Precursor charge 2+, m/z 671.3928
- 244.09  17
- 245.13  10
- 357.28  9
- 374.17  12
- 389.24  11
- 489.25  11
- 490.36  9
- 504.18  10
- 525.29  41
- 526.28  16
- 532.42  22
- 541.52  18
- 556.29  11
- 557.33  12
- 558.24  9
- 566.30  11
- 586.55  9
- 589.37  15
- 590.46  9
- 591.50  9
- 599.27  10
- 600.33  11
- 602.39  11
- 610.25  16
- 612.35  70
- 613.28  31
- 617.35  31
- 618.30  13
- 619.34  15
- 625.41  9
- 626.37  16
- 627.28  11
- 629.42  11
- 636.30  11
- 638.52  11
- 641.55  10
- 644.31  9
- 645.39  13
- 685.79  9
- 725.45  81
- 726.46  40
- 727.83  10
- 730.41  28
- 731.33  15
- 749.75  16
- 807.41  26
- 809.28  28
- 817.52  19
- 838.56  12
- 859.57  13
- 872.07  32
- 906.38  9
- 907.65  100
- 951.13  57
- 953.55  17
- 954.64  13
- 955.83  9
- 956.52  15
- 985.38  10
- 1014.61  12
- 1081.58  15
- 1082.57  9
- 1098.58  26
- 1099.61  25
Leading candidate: FLQDILSPALPK
Chance of being right: 99%
PTMs: none; Calculated mass: 1340.7704 Da; Precursor mass error: +0.5 ppm; Explained intensity: 46%; Bonds covered: 8 of 11; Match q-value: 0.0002; From protein: Pumilio (TCDM_00629, V5DSY9); Species: Trypanosoma cruzi
Peaks accounted for:
- y7, 725.45
- y6, 612.35
- y5, 525.29
- y7 M+1, 726.46
- b5, 617.35
- y6 M+1, 613.28
- b6, 730.41
- b10, 1098.58
- b7, 817.52
- y10++, 541.52
- y9, 953.55
- y2, 244.09
- y5 M+1, 526.28
- y10, 1081.58
- b6 M+1, 731.33
- b5 M+1, 618.30
- y9 M+1, 954.64
- y8, 838.56
- b3, 389.24
- b5-NH3, 600.33
- b5-H2O, 599.27
- b4, 504.18
- y3, 357.28
- y10 M+1, 1082.57

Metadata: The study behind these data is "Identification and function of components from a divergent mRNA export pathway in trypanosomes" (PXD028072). Sample from Trypanosoma cruzi Dm28c. The study looks for protein interactors of the mRNA export factors TcSub2 and TceIF4AIII in Trypanosoma cruzi, to find new parts of the trypanosome mRNA maturation and export machinery. Each bait purification is paired with a wild-type control purification. Experimental condition: strain: Dm28c; genotype: wild type. For digestion, trypsin was used. MS instrument: LTQ Orbitrap XL ETD. Expect fragment mass errors of up to 0.5 m/z.